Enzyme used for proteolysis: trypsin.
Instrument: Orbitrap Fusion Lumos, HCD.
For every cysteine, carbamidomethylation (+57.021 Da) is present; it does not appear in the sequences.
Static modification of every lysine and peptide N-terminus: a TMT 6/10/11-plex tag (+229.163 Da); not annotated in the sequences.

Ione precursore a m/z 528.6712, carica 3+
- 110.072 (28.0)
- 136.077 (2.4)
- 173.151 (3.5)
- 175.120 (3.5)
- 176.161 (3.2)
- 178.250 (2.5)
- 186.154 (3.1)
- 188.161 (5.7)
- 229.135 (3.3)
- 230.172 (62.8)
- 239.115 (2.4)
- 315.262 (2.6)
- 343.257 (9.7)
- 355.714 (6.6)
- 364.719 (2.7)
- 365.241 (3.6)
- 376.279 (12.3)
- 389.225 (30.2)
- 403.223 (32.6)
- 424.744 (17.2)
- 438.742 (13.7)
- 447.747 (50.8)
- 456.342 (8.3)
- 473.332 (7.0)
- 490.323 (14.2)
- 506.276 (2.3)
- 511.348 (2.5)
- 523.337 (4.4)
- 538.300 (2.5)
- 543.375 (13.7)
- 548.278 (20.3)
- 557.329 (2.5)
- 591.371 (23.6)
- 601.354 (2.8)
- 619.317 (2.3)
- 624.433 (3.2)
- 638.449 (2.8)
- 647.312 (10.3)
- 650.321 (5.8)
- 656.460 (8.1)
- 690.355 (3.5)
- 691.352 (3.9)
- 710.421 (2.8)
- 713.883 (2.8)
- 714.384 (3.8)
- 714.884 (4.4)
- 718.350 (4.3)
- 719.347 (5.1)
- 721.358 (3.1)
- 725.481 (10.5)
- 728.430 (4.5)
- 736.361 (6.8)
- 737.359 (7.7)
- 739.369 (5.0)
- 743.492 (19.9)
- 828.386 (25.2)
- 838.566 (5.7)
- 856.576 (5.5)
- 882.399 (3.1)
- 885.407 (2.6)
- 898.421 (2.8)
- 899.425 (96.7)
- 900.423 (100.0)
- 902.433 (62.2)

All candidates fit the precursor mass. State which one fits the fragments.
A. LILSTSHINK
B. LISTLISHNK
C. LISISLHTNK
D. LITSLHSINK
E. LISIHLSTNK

LISISLHTNK, labeled C. Count the b and y ions that match: 5 for A, 5 for B, 11 for C, 4 for D and 7 for E.

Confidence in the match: almost certain
Peak assignments: {"230.172": "cleaved tag", "110.072": "imm H", "591.371": "y3", "743.492": "b5", "490.323": "y2", "543.375": "b3", "376.279": "y1", "725.481": "b5-H2O", "343.257": "b1", "456.342": "b2", "656.460": "b4", "355.714": "y4-H2O²⁺", "838.566": "b6-H2O", "856.576": "b6", "728.430": "y4", "638.449": "b4-H2O", "710.421": "y4-H2O", "364.719": "y4²⁺", "315.262": "a1"}